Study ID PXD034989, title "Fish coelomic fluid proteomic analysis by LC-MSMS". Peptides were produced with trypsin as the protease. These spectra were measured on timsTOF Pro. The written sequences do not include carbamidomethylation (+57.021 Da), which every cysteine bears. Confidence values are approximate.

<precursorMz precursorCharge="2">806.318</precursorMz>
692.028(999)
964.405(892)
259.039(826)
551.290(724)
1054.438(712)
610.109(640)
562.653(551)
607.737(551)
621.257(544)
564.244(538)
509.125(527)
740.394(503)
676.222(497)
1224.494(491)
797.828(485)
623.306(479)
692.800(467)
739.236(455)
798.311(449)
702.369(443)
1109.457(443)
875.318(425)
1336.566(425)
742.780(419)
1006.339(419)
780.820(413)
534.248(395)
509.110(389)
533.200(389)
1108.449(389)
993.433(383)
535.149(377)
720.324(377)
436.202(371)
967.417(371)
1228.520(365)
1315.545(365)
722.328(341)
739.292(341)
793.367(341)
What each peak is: y5 (564.244) | y6 +G (621.257) | y7 +V (720.324) | y9 +DE (964.405) | y11 +GS (1108.449) | y13 +LD (1336.566) | y11 13C (1109.457)
Suggested sequence: DCLDGSDEVGCDAAK (prob. 90%)
Modifications: only the fixed ones; Molecular formula: C61H98N18O29S2; Calculated mass: 1610.6189 Da; Bonds covered: 6 of 14